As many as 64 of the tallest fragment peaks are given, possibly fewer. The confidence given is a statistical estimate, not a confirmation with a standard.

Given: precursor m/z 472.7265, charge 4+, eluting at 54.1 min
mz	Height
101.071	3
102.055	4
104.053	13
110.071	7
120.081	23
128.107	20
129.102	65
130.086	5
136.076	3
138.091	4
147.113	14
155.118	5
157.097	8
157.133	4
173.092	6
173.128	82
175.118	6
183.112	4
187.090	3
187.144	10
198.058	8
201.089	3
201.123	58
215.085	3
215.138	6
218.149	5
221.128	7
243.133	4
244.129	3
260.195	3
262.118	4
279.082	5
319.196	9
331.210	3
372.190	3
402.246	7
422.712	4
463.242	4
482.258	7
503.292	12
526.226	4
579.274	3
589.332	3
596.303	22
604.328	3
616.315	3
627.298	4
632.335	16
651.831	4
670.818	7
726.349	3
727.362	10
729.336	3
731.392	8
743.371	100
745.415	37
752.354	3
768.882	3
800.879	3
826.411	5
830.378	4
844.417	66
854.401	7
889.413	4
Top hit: GVMM[Oxidation]LSHNIHDQQSFK, probability 0.80 or GVM[Oxidation]MLSHNIHDQQSFK, probability 0.15
The site of the modification is ambiguous.
Neutral mass: 1886.877 Da
Peaks accounted for (best match): 129.102 [a2], 120.081 [immonium F], 147.113 [y1], 104.053 [immonium M], 727.362 [y12^2], 157.097 [b2], 110.071 [immonium H], 670.818 [y11^2], 130.086 [y1-NH3], 889.413 [y7], 627.298 [y10^2], 101.071 [immonium Q], 800.879 [y13^2], 752.354 [y6], 768.882 [y13-CH4SO^2]
Probable second peptide in the scan: VTFNYTAK (2+, m/z 472.25): 201.123 [b2], 218.149 [y2], 319.196 [y3], 482.258 [y4], 596.303 [y5], 743.371 [y6], 844.417 [y7]

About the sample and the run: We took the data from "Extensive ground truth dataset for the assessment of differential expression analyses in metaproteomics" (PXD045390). The sample was digested using trypsin. Acquired on Orbitrap Exploris 480 with HCD.